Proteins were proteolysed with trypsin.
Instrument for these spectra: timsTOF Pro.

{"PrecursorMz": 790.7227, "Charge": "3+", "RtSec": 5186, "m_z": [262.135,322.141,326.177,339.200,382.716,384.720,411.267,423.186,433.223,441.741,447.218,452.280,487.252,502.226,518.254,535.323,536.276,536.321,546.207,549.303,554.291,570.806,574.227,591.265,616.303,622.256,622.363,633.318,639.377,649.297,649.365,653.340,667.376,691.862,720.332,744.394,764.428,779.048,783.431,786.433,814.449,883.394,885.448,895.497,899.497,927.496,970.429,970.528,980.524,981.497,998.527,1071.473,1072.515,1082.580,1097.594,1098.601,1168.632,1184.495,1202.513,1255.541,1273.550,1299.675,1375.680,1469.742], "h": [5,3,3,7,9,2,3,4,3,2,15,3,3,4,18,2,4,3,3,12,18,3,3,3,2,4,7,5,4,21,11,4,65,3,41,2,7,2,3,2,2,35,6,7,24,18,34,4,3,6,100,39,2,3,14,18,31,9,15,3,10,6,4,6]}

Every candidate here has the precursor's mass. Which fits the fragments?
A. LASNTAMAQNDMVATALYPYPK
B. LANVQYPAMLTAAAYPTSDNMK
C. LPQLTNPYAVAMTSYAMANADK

C, sequence LPQLTNPYAVAMTSYAMANADK. Matched b and y fragment ions: 1 for A, 0 for B and 19 for C.

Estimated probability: 99%
Fragment annotation: y2 (262.14), y4 (447.22), y5 (518.25), y6 (649.30), y7 (720.33), y8 (883.39), y9 (970.43), y10 (1071.47), y11 (1202.51), y12 (1273.55), b3 (339.20), b4 (452.28), b6 (667.38), b7 (764.43), b8 (927.50), b9 (998.53), b10 (1097.59), b11 (1168.63), b12 (1299.68), y11-H2O (1184.50), y12-H2O (1255.54), b5-H2O (535.32), b6-H2O (649.37), b9-H2O (980.52), b9-NH3 (981.50), b14-H2O (1469.74), a6 (639.38), a8 (899.50), a9 (970.53), int SYA (322.14), int TSYA (423.19), int PQLTN (554.29), b10 isotope (1098.60)